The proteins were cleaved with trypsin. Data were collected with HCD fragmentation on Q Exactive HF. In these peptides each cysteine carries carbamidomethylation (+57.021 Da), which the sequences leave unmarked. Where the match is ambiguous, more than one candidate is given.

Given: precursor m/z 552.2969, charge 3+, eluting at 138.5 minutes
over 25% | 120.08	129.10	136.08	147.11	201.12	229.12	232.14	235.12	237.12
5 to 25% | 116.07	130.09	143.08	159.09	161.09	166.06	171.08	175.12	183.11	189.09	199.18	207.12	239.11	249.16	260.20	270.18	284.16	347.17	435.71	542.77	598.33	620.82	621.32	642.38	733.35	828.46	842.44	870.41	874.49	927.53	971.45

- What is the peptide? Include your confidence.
  STLLGVLTHSALDDGR
Probability correct: 99%
Not ruled out: none

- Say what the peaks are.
  161.09 a2; 171.08 b2-H2O; 175.12 y1; 189.09 b2; 232.14 y2; 270.18 int. LGV; 284.16 b3-H2O; 347.17 y3; 435.71 y8²⁺; 542.77 y10²⁺; 620.82 y12²⁺; 621.32 y12²⁺ 13C; 733.35 y7; 870.41 y8; 971.45 y9

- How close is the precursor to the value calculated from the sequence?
  Since the calculated m/z is 552.2968, the error works out to +0.2 ppm.

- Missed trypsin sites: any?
  Missed cleavages: none.

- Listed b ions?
  b2.

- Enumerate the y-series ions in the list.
  y1, y2, y3, y7, y8, y9, y10 and y12.